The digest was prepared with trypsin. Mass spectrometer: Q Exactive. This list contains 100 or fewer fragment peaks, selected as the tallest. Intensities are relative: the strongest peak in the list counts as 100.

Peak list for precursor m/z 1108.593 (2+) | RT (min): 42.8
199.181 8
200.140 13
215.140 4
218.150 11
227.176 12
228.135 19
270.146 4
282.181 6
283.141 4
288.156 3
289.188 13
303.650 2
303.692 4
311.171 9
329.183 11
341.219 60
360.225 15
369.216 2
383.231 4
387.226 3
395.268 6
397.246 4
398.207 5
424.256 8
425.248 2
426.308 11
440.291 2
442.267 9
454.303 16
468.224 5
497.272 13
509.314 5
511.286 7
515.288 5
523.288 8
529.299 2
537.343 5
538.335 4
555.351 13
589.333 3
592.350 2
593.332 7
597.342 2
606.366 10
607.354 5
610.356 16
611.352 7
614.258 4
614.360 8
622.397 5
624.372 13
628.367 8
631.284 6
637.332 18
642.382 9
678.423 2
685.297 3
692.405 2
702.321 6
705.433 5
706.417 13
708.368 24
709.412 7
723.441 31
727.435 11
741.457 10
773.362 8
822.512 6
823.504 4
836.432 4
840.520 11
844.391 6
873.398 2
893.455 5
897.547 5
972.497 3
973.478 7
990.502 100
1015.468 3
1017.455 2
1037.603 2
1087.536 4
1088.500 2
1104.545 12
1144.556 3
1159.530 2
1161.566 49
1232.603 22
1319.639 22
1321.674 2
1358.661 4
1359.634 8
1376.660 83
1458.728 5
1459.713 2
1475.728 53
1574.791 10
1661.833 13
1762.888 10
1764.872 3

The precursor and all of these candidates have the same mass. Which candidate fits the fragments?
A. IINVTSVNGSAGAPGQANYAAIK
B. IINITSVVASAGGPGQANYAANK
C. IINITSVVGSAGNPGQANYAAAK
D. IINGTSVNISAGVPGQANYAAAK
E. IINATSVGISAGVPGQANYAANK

C, that is, IINITSVVGSAGNPGQANYAAAK.

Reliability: high, 99%
Fragment matches: 218.150 [y2] | 289.188 [y3] | 360.225 [y4] | 523.288 [y5] | 637.332 [y6] | 708.368 [y7] | 836.432 [y8] | 893.455 [y9] | 990.502 [y10] | 1104.545 [y11] | 1161.566 [y12] | 1232.603 [y13] | 1319.639 [y14] | 1376.660 [y15] | 1475.728 [y16] | 1574.791 [y17] | 1661.833 [y18] | 1762.888 [y19] | 227.176 [b2] | 341.219 [b3] | 454.303 [b4] | 555.351 [b5] | 642.382 [b6] | 741.457 [b7] | 840.520 [b8] | 897.547 [b9] | 200.140 [y2-H2O] | 973.478 [y10-NH3] | 1359.634 [y15-NH3] | 537.343 [b5-H2O] | 624.372 [b6-H2O] | 723.441 [b7-H2O] | 822.512 [b8-H2O] | 1037.603 [b11-H2O] | 199.181 [a2] | 426.308 [a4] | 215.140 [internal IT] | 228.135 [internal IN] | 270.146 [internal TSV-H2O] | 283.141 [internal PGQ] | 288.156 [internal TSV] | 311.171 [internal NIT-H2O] | 329.183 [internal NIT] | 387.226 [internal TSVV] | 442.267 [internal INIT] | 468.224 [internal PGQAN] | 631.284 [internal PGQANY]